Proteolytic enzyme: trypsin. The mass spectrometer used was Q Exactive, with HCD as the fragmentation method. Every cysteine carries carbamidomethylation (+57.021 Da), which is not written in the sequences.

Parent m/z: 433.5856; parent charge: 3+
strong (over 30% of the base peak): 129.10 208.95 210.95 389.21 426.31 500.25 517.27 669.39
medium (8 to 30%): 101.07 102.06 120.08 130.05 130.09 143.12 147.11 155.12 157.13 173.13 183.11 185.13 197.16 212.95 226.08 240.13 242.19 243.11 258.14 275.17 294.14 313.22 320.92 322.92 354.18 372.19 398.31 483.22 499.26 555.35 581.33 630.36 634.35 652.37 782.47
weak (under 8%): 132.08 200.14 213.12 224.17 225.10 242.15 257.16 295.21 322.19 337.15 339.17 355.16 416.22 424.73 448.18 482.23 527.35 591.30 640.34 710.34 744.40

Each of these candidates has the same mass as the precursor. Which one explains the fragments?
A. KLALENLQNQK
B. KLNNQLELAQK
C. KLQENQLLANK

Result: A, KLALENLQNQK. A count of matched b and y ions gives 12 for A, 3 for B and 2 for C.

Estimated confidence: very high, 99%
Fragment ions:
y4-NH3 500.25
b4 426.31
y1-H2O 129.10
y3 389.21
y4 517.27
b6 669.39
imm(E) 102.06
b6-NH3 652.37
y4-H2O 499.26
y2-NH3 258.14
b5 555.35
b3 313.22
y1 147.11
y3-NH3 372.19
y5 630.36
b7 782.47
y1-NH3 130.09
a4 398.31
y2 275.17
imm(Q) 101.07
b2 242.19
y6 744.40
y2-H2O 257.16
b3-H2O 295.21
a5 527.35
b2-H2O 224.17